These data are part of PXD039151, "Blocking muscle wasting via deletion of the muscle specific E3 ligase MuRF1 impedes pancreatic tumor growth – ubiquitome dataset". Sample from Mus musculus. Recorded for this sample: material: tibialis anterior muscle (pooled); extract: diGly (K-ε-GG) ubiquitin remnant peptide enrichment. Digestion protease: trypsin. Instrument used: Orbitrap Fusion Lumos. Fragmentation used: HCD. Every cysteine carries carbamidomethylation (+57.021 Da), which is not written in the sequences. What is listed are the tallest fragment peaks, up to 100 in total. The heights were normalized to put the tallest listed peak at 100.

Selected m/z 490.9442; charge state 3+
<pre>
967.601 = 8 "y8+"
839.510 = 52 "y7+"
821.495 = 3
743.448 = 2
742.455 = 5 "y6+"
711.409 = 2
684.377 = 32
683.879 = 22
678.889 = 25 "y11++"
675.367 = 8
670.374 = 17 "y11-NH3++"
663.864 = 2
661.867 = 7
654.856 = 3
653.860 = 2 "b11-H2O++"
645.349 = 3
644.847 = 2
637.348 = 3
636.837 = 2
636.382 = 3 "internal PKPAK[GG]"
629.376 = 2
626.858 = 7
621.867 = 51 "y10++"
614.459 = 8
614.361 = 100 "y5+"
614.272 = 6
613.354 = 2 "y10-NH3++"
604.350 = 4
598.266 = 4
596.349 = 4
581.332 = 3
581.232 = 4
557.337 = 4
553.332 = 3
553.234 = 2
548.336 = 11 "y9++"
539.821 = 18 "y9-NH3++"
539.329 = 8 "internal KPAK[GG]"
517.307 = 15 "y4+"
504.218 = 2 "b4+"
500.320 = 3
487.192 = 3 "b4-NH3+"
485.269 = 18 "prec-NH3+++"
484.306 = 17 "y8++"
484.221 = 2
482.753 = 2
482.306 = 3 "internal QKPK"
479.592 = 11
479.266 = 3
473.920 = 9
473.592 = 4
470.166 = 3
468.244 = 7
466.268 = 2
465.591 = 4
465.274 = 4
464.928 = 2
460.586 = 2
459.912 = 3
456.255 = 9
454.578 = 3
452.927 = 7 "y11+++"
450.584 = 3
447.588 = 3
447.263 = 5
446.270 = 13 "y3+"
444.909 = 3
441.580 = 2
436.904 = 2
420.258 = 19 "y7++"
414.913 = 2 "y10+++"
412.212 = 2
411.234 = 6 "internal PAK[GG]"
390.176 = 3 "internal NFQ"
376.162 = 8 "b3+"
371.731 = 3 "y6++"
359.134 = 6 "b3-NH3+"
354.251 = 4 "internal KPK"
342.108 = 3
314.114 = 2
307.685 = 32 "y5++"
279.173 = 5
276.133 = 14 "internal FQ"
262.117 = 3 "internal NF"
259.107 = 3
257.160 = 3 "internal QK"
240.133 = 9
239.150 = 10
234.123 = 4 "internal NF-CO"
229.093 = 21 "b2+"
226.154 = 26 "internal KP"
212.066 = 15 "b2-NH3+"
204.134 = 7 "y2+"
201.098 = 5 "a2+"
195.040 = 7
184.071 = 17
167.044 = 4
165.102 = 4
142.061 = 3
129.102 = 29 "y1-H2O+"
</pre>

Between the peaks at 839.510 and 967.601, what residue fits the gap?
With a residue mass of 128.095, lysine (K) matches the gap of 128.091.

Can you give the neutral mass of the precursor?
Applying (m/z − 1.00728) × 3 yields 1469.811 Da.

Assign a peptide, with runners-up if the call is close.
NNFQKPKPAK[GG]GK (very likely)